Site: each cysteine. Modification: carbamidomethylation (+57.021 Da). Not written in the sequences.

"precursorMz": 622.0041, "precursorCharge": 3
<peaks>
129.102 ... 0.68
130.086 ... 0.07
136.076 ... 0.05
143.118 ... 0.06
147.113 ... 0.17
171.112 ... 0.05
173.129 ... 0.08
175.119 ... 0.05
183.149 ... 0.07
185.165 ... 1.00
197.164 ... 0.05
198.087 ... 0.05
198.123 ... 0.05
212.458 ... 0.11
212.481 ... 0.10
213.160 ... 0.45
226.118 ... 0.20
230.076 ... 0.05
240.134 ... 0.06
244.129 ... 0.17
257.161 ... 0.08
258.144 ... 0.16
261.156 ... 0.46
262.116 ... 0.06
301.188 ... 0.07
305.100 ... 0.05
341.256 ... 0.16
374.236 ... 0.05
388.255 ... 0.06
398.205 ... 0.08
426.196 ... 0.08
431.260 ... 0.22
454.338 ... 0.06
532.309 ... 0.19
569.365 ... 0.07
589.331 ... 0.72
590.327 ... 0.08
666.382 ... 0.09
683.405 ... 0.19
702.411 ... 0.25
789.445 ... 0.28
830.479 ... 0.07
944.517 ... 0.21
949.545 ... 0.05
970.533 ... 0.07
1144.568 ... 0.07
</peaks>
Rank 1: KIVLDNFNMSLGTGLNK
Estimated confidence: 99%
Chemical formula: C82H138N22O25S
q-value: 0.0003
Neutral mass: 1862.990 Da
Residues the ladder does not order: K1-V3
Fragment ions: y_1 147.113 | y_2 261.156 | y_3 374.236 | y_4 431.260 | y_5 532.309 | y_6 589.331 | y_7 702.411 | y_8 789.445 | b_3 341.256 | b_4 454.338 | b_5 569.365 | b_6 683.405 | b_7 830.479 | b_8 944.517 | y_1-H2O 129.102 | y_1-NH3 130.086 | y_2-NH3 244.129 | y_5-NH3^2 258.144 | b_6-NH3 666.382 | b_10-H2O 1144.568 | internal LG-CO 143.118 | internal LG 171.112 | internal IV-CO 185.165 | internal IV 213.160 | internal DN 230.076 | internal NF 262.116

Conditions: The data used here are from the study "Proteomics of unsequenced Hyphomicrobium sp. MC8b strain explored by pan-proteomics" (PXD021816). Origin (species): Hyphomicrobium sp. MC8b. Experimental condition: strain: MC8b; material: cells; medium: mineral minimal medium; time: exponential phase; genome: PRJEB40967. Peptides were generated by digestion with trypsin. The experiment used Q Exactive HF as its mass spectrometer.